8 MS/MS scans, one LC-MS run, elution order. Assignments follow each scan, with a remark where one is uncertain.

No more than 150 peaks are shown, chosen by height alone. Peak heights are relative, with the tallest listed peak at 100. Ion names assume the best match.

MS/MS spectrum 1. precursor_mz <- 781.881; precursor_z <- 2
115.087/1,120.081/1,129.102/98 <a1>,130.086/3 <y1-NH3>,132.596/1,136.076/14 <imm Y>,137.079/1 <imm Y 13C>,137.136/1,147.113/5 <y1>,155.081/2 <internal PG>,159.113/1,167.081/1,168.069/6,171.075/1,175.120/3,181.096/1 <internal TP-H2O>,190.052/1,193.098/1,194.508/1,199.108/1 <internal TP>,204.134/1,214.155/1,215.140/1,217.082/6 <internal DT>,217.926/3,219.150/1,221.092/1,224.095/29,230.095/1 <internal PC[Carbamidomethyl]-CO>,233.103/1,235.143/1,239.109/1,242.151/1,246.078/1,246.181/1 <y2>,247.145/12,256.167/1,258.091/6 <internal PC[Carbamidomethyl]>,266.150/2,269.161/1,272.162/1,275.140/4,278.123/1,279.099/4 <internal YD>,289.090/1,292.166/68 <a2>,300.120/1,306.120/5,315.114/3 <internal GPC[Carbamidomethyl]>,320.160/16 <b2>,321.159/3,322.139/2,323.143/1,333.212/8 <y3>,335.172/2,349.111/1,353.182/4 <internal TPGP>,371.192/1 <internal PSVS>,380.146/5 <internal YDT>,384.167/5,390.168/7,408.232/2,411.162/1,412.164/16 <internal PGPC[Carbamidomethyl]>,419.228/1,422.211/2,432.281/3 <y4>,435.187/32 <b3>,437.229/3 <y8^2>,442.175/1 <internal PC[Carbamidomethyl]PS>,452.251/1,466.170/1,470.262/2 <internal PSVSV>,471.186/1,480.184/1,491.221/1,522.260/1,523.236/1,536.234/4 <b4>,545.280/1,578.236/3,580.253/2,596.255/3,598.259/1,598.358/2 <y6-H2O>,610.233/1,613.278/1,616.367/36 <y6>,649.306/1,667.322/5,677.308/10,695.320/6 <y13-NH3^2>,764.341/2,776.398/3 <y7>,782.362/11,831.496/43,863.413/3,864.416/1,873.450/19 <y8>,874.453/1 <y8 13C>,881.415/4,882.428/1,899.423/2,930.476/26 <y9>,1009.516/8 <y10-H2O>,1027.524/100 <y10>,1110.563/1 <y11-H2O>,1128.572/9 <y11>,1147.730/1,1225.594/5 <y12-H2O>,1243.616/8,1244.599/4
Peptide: [Carbamidomethyl]-VYDTPGPC[Carbamidomethyl]PSVSVK
Reliability: fair

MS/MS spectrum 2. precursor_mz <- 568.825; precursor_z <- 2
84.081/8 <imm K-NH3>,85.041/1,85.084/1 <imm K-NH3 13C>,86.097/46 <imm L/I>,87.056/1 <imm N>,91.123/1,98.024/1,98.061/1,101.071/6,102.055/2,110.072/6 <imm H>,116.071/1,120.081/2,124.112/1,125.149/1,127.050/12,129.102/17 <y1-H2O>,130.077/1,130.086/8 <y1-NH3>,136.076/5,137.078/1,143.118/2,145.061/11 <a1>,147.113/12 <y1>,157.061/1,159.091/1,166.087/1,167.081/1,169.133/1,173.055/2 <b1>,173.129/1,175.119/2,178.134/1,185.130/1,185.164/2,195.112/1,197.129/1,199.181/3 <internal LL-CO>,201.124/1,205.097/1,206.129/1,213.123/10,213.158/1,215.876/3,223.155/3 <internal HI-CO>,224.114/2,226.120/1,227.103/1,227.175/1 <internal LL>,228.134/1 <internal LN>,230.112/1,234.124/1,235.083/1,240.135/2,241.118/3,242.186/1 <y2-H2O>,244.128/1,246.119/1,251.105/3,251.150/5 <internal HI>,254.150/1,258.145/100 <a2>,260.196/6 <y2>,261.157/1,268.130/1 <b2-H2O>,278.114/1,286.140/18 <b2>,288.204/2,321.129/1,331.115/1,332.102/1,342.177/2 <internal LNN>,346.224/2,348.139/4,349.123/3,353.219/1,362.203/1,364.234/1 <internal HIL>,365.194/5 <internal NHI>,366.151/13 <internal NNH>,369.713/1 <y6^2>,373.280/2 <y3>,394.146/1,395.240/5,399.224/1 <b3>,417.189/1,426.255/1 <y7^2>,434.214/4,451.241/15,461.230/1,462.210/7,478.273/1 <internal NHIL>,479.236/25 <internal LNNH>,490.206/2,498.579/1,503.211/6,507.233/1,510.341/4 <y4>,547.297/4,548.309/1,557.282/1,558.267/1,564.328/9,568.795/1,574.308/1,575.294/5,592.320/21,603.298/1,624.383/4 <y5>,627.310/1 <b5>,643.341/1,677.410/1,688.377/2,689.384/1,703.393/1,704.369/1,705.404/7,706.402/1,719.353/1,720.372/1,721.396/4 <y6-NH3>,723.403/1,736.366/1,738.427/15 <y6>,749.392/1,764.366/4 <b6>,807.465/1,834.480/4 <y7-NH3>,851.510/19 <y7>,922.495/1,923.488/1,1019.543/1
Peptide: [Carbamidomethyl]-DLLNNHILK
Reliability: good
Chemical formula: C50H85N15O15; Source protein: Transforming growth factor-beta-induced protein ig-h3 (Tgfbi, P82198); Species: Mus musculus; Residues the ladder does not order: none

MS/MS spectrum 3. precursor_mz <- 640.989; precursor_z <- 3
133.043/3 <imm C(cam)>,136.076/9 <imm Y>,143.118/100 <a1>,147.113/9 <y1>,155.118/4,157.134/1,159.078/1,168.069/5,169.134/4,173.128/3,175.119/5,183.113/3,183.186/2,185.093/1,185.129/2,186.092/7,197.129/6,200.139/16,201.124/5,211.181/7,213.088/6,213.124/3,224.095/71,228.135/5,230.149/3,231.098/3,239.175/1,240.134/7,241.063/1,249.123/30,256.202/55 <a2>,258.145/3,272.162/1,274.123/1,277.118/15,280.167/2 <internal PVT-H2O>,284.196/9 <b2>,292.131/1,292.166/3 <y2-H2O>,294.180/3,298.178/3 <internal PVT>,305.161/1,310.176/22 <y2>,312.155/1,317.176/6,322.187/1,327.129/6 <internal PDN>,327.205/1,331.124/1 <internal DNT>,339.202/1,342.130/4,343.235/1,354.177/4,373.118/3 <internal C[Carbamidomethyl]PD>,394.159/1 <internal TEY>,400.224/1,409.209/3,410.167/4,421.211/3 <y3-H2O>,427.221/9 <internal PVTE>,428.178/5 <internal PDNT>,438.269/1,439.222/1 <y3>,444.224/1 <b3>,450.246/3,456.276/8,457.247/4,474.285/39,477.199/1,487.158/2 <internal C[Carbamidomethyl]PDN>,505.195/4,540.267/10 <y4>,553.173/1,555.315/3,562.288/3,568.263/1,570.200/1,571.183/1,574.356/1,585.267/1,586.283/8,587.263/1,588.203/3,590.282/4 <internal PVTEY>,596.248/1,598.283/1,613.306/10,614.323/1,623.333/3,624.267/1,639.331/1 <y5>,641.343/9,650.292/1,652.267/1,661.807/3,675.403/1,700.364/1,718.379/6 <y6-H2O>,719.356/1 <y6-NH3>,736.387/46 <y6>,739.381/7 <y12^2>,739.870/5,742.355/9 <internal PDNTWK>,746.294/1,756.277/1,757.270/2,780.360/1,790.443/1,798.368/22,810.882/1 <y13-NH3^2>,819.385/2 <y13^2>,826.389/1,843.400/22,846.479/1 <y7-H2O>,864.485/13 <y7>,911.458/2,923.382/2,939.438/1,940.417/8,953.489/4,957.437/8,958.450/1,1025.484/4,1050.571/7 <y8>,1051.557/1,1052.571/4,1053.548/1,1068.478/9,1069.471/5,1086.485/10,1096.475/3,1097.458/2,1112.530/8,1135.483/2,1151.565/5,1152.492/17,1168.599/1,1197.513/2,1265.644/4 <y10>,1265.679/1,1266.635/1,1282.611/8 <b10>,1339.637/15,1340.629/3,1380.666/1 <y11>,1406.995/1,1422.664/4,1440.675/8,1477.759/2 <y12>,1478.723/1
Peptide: [Carbamidomethyl]-LLC[Carbamidomethyl]PDNTWKPVTEYK
Reliability: fair

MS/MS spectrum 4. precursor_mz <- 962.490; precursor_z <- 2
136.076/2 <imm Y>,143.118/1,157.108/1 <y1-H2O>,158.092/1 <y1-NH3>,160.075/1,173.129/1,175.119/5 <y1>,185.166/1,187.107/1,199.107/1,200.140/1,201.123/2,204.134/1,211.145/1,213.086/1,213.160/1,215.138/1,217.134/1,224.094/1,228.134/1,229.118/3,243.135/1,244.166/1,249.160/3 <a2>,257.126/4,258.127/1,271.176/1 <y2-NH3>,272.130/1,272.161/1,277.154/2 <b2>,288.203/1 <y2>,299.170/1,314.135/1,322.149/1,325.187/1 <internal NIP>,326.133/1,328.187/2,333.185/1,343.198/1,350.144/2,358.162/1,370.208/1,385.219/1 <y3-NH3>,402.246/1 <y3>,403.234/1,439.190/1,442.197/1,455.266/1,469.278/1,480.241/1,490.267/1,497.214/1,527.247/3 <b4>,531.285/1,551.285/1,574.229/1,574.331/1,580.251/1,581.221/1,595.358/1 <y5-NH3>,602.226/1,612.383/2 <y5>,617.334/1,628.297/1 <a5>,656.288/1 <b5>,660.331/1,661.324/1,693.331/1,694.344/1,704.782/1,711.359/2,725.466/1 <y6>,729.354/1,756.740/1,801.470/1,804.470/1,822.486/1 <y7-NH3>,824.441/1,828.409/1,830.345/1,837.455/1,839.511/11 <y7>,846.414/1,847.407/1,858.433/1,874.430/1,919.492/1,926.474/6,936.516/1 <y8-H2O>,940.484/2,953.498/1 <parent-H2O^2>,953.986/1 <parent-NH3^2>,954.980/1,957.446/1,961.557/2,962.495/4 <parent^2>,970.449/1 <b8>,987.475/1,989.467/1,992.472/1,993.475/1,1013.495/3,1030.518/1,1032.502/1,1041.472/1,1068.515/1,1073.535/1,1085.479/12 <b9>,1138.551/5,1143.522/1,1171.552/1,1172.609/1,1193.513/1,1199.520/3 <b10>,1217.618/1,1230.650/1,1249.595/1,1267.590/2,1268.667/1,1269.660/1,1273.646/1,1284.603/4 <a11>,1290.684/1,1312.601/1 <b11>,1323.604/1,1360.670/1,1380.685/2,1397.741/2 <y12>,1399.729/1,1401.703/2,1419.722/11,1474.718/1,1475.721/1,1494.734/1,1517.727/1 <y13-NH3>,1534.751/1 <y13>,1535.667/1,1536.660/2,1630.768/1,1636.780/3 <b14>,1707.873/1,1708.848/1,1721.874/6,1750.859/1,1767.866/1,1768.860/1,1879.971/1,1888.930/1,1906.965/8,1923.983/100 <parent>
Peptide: LYIDETVNDNIPLNLR and a sodium ion in place of a proton (+21.982 Da), position not fixed by the fragments
Reliability: good
Source protein: Fibrinogen beta chain (Fgb, Q8K0E8); Species: Mus musculus

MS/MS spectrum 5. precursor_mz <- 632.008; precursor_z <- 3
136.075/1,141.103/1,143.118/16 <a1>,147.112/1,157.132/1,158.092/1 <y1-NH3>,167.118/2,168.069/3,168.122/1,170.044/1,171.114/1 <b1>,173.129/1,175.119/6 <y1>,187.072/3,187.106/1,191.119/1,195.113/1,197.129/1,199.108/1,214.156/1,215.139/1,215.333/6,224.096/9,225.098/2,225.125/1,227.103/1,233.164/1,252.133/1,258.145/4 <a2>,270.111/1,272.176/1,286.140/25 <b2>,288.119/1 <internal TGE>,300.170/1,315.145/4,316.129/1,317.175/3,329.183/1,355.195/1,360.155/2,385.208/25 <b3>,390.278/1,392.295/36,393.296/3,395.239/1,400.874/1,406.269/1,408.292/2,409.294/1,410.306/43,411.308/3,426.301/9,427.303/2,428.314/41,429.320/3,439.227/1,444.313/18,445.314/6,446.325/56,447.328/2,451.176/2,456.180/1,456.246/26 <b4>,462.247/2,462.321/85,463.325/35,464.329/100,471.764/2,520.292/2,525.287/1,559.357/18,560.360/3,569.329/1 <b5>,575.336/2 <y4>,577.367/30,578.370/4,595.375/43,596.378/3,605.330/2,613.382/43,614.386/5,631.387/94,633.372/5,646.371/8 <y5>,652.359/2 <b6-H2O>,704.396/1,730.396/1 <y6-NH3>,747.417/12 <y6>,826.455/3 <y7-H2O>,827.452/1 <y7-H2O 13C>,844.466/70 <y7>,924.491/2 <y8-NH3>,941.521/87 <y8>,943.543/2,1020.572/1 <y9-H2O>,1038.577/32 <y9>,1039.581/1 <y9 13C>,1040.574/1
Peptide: [Carbamidomethyl]-LDVAITGEPPPTATWLR
Reliability: fair

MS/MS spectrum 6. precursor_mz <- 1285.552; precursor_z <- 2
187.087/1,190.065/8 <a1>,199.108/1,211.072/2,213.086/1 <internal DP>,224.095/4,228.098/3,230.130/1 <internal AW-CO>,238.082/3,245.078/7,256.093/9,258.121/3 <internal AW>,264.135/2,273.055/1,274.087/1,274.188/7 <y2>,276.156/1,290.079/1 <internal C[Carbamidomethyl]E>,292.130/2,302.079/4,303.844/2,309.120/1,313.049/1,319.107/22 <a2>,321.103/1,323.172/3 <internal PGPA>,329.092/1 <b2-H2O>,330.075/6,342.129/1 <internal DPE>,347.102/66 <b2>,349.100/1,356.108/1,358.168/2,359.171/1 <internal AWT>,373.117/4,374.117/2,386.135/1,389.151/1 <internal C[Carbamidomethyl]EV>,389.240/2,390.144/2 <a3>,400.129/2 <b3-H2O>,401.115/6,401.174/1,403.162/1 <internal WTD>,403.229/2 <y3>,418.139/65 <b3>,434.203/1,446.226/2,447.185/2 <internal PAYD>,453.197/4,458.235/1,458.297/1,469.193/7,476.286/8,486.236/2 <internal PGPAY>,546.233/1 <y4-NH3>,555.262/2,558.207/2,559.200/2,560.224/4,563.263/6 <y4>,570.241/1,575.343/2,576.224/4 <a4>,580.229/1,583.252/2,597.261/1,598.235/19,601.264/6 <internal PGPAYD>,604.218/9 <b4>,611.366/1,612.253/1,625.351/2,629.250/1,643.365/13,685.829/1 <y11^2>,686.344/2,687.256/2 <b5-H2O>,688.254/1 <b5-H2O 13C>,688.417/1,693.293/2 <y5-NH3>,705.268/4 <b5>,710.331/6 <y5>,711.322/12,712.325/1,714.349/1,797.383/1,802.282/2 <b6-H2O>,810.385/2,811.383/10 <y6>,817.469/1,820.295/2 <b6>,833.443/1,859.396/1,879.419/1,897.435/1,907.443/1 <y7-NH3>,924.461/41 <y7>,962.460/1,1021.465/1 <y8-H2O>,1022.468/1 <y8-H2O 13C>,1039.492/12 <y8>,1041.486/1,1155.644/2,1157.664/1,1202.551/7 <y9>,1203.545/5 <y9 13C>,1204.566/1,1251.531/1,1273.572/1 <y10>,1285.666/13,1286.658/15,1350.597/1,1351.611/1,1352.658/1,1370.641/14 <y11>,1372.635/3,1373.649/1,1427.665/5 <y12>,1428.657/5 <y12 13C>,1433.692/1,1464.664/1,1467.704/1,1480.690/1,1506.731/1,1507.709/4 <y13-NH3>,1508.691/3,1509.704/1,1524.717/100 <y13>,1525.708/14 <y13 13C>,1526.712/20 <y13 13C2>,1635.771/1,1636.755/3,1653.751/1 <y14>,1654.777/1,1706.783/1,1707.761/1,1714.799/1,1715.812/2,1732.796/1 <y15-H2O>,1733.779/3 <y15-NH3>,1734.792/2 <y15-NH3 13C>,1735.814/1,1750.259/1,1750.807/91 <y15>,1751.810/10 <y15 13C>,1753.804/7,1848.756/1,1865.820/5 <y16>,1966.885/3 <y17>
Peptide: [Carbamidomethyl]-C[Carbamidomethyl]EAWTDPEPGPAYDLTFC[Carbamidomethyl]EVR
Reliability: fair

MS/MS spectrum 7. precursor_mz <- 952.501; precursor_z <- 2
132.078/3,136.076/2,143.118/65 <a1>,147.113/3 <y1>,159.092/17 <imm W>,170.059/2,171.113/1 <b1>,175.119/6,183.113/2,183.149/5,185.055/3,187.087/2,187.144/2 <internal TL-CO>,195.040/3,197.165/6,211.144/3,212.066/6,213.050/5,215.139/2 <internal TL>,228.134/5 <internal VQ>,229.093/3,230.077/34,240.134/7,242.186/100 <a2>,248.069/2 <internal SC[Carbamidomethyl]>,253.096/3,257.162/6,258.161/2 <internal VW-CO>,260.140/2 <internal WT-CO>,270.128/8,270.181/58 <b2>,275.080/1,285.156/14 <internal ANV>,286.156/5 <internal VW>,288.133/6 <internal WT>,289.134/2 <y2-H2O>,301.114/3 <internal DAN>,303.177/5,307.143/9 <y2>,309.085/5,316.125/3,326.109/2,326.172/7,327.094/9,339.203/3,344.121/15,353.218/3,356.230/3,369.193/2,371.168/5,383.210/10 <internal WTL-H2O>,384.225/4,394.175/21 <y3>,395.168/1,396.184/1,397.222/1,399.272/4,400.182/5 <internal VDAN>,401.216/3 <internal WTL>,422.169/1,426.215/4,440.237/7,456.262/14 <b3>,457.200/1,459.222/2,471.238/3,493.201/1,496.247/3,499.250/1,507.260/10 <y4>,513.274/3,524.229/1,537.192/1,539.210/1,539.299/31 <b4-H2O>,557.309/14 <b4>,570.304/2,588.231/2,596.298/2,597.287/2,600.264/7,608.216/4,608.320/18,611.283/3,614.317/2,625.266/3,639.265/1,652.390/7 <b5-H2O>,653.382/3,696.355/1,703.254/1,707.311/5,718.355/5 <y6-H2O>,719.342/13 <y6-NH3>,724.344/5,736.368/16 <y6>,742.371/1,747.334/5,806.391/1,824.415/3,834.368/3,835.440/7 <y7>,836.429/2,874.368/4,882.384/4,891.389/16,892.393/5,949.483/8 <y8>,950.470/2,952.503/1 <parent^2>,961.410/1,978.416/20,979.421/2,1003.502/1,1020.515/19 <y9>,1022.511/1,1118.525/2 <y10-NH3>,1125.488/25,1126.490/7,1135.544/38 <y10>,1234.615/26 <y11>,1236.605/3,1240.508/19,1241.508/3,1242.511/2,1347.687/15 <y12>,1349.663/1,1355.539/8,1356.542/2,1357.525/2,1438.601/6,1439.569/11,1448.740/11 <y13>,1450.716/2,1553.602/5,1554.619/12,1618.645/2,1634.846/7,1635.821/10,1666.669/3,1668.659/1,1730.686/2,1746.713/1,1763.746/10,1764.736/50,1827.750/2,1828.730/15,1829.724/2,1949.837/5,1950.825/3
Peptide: [Carbamidomethyl]-LVWTLVDANVQTLSC[Carbamidomethyl]K
Reliability: fair

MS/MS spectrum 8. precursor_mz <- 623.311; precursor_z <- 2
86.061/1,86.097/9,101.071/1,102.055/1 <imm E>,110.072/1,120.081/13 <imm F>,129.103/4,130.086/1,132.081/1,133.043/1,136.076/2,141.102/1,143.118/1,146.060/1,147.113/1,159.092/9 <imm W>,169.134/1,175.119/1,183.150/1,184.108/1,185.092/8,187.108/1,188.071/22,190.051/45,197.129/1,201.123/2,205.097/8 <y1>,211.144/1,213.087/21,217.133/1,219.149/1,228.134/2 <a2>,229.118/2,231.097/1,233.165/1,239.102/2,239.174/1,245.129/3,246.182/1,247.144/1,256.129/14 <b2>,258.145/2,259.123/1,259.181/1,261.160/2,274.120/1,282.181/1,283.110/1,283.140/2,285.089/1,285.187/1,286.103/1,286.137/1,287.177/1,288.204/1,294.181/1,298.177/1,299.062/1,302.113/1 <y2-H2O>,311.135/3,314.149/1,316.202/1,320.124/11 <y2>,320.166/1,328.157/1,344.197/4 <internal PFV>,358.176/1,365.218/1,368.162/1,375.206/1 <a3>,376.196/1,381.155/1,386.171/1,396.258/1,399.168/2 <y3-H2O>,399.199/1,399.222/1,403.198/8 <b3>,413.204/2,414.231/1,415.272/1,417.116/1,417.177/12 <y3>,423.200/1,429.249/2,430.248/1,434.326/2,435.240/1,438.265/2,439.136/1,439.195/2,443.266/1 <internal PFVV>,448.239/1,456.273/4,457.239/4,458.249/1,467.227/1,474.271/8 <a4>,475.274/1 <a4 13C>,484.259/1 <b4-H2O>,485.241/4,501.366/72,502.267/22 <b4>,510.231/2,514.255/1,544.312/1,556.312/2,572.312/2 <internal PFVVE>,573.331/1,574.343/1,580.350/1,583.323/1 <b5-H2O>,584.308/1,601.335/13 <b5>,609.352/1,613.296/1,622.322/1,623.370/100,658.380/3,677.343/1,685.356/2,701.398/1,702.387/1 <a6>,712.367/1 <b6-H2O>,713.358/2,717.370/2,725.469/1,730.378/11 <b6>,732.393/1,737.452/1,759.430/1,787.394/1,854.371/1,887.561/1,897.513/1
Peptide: [Carbamidomethyl]-TPFVVEVPDW
Reliability: tentative

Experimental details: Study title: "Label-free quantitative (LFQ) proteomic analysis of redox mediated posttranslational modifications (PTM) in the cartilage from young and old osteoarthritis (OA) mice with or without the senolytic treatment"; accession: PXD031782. Sample source (organism): Mus musculus. The study asks whether intra-articular senolytic treatment (UBX0101, a p53/MDM2 interaction inhibitor) changes oxidative post-translational modifications (advanced glycation and lipoxidation end products) and protein abundance in knee joint cartilage of young and aged mice with surgically induced osteoarthritis. Young (10 week) and aged (19 month) male mice received anterior cruciate ligament transection and then vehicle or UBX0101 injections, and cartilage proteins were analysed by label-free proteomics. The digesting enzyme was trypsin. Which instrument? Q Exactive HF.